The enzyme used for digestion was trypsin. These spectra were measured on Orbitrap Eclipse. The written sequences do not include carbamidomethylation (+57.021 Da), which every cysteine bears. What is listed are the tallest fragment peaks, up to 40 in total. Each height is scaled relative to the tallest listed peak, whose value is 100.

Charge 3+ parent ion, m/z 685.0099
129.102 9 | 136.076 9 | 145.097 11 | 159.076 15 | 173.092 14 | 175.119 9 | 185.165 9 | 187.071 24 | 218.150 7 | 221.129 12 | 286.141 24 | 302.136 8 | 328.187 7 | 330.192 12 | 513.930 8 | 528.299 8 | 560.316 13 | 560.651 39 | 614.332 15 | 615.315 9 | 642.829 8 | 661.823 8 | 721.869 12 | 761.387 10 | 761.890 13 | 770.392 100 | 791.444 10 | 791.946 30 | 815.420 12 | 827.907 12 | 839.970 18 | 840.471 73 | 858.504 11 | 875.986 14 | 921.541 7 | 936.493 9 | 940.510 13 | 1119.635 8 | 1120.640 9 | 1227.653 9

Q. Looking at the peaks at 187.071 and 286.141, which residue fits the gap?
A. Subtraction gives 99.070, which matches the residue mass of valine (V) (99.068).

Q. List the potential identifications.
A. GEVLDPGTGPGHHAIYYAAK - 99%

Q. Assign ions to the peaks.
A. 129.10: y1-H2O+, 136.08: immonium Y, 145.10: y3++, 159.08: a2+, 187.07: b2+, 218.15: y2+, 286.14: b3+, 328.19: internal VLD, 615.32: y5+, 642.83: y12++, 721.87: y14++, 761.39: y15-H2O++, 761.89: y15-H2O++ iso1, 770.39: y15++, 827.91: y16++, 936.49: y8+

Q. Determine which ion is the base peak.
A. m/z 770.392 is identified as y15++, representing the last 15 residues (PGTGPGHHAIYYAAK), charge 2+.

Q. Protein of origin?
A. Methyltransferase domain-containing protein (Rv2675c, I6Y1G8), residues 52 to 71.

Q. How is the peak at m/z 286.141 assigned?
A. The peak at m/z 286.141 is the ion b3+, which here means the first 3 residues (GEV), charge 1+.

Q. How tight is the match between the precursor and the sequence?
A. The computed m/z is 685.0094; the error is therefore +0.7 ppm.